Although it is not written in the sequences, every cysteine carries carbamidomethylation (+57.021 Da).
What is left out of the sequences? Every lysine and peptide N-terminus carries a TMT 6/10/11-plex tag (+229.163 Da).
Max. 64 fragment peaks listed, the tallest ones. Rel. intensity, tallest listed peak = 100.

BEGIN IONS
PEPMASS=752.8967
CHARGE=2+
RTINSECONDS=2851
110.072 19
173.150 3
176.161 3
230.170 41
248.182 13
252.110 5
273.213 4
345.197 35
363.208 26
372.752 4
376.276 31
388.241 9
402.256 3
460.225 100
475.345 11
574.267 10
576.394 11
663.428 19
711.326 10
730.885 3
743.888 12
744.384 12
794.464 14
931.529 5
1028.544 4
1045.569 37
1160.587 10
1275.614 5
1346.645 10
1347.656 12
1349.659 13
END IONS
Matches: {"DN[Deamidated]NHMSTVK": 0.99}
Precursor mass error: +2.1 ppm
Bonds covered: 8 of 8
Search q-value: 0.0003
Protein match: Complement C3 (C3, A0ABI8ASK7)
Measured neutral mass: 1503.779 Da
Assigned peaks: imm. H (110.072), tag ion (230.170), internal-NH (252.110), b1 (345.197), y1 (376.276), b2 (460.225), y2 (475.345), b3 (574.267), y3 (576.394), y4 (663.428), b4 (711.326), precursor-H2O++ (743.888), precursor-NH3++ (744.384), y5 (794.464), y6 (931.529), y7-NH3 (1028.544), y7 (1045.569), y8 (1160.587)

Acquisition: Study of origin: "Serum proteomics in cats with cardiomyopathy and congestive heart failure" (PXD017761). Sampled organism(s): Felis catus. The study looks for serum protein biomarkers of feline primary cardiomyopathy with congestive heart failure. Serum from cats with cardiomyopathy and congestive heart failure, cats with asymptomatic cardiomyopathy and healthy cats was compared by TMT-based quantitative proteomics. Each run is a TMT sixplex pool of five samples plus a pooled internal standard. The protease used was trypsin. The instrument in this experiment was Q Exactive.